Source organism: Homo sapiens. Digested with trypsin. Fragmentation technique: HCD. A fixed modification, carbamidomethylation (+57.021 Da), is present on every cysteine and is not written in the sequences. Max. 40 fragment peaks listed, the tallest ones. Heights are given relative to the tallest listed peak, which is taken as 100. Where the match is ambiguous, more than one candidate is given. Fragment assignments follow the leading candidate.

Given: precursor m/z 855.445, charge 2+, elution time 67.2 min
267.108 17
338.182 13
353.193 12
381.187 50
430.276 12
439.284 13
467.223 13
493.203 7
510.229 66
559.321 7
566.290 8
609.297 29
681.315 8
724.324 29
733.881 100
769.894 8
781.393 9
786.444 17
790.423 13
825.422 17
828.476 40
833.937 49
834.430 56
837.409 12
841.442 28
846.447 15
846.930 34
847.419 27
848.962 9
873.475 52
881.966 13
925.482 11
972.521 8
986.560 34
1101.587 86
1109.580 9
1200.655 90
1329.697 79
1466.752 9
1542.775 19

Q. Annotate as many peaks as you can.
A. y13++ at 733.881 | y11 at 1200.655 | y10 at 1101.587 | y12 at 1329.697 | b4 at 510.229 | y8 at 873.475 | b3 at 381.187 | parent-NH3++ at 846.930 | y9 at 986.560 | b6 at 724.324 | b5 at 609.297 | int. HE at 267.108 | y7 at 786.444 | y14++ at 790.423 | y4 at 430.276 | b7 at 837.409 | a3 at 353.193 | y13 at 1466.752 | y5 at 559.321

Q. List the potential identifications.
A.
* (carb)-SIHEVDISNLEAALR (prob. 99%)

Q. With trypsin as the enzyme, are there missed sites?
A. It has none.

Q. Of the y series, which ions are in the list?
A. y4, y5, y7, y8, y9, y10, y11, y12, y13 and y14.

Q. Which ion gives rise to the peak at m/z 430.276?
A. m/z 430.276 is due to y4, that is, the last 4 residues (AALR), charge 1+.

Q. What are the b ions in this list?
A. b3, b4, b5, b6 and b7.